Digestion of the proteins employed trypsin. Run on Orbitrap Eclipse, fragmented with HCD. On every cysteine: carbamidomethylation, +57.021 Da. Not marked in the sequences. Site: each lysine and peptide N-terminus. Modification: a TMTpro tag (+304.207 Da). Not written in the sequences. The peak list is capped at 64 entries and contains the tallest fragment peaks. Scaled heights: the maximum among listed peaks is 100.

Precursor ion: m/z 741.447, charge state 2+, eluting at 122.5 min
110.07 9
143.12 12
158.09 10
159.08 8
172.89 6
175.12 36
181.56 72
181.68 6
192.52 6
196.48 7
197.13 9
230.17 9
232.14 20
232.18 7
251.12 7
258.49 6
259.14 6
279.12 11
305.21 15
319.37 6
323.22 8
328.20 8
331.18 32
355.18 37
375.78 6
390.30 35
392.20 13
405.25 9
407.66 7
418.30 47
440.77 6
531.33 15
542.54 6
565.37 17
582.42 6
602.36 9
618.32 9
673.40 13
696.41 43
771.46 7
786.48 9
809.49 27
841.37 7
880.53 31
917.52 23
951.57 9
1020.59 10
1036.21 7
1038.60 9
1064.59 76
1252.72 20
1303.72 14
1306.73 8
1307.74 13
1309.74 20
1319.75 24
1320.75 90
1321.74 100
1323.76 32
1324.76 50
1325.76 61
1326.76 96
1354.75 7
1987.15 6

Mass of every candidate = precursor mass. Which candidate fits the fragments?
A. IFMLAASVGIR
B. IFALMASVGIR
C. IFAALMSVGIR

A.

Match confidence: 0.99
Fragment assignments: 175.12 is y(1), 531.33 is y(5), 602.36 is y(6), 673.40 is y(7), 786.48 is y(8), 917.52 is y(9), 1064.59 is y(10), 418.30 is b(1), 565.37 is b(2), 696.41 is b(3), 809.49 is b(4), 880.53 is b(5), 951.57 is b(6), 1038.60 is b(7), 158.09 is y(1)-17, 328.20 is y(3)-17, 1020.59 is b(7)-18, 390.30 is a(1), 392.20 is int. FML, 305.21 is tag ion